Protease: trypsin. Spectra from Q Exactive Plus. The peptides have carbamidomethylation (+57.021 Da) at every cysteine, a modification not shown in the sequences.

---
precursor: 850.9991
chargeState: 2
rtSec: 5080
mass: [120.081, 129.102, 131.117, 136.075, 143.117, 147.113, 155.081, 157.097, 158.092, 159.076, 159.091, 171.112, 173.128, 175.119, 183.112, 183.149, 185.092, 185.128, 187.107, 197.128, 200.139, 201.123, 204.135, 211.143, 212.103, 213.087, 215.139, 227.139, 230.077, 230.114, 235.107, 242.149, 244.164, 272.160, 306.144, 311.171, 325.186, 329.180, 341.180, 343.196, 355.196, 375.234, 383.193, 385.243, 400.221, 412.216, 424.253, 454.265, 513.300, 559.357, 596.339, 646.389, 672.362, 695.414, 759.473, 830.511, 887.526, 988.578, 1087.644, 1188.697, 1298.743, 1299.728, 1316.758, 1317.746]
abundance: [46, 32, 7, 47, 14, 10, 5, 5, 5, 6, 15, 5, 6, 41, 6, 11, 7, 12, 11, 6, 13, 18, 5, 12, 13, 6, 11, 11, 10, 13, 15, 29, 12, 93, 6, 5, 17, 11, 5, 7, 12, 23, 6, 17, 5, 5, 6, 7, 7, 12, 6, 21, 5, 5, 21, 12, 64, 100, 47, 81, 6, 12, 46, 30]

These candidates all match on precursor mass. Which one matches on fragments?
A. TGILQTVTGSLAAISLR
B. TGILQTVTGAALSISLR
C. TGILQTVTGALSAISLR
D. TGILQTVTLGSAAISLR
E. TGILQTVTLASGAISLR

C. b and y ions that find a matching peak: 13 for A, 13 for B, 15 for C, 12 for D and 12 for E.

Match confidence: 99%
Assignments: 143.117 -> GI-CO internal, 158.092 -> y1-NH3, 159.076 -> b2, 171.112 -> GI internal, 173.128 -> TV-CO internal, 175.119 -> y1, 183.112 -> TV-H2O internal, 185.128 -> AL internal, 201.123 -> TV internal, 212.103 -> QT-H2O internal, 230.114 -> QT internal, 242.149 -> LQ internal, 244.164 -> a3, 272.160 -> b3, 311.171 -> QTV-H2O internal, 325.186 -> LQT-H2O internal, 329.180 -> QTV internal, 343.196 -> LQT internal, 375.234 -> y3, 385.243 -> b4, 513.300 -> b5, 559.357 -> y5, 596.339 -> b6-H2O, 646.389 -> y6, 695.414 -> b7-H2O, 759.473 -> y7, 830.511 -> y8, 887.526 -> y9, 988.578 -> y10, 1087.644 -> y11, 1188.697 -> y12, 1298.743 -> y13-H2O, 1299.728 -> y13-NH3, 1316.758 -> y13